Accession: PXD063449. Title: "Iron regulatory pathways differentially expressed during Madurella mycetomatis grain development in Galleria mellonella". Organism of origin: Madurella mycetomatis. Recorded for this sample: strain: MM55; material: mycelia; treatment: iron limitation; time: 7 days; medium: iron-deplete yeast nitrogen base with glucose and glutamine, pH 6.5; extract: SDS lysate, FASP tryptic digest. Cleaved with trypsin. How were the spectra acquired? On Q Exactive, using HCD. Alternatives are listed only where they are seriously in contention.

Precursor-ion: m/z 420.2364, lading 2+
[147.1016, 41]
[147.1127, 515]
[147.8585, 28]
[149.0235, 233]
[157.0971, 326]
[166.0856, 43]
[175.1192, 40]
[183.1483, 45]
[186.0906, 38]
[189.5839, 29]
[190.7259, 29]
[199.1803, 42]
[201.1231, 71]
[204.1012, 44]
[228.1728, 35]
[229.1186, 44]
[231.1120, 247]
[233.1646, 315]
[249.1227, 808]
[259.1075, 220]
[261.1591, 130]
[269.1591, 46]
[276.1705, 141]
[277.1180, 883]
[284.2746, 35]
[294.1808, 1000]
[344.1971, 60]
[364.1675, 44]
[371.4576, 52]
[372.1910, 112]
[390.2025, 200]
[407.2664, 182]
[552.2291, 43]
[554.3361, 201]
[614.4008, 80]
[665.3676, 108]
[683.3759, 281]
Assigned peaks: 147.1127 y1; 294.1808 y2; 407.2664 y3; 554.3361 y4; 683.3759 y5; 157.0971 b2; 276.1705 y2-H2O; 269.1591 y4-NH3(2+); 665.3676 y5-H2O; 372.1910 int. EFL-H2O; 390.2025 int. EFL
Possible sequences:
1) GVEFLFK	near certain
Modifications: none
Calculated monoisotopic mass: 838.4589 Da
Precursor error: -0.8 ppm
Intensity explained: 46%
Bond coverage: 5 of 6
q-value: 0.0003
Protein match: Dihydrolipoyl dehydrogenase (MMYC01_204952, A0A175W4E2)
Species: Madurella mycetomatis
Order taken from the database: G1-V2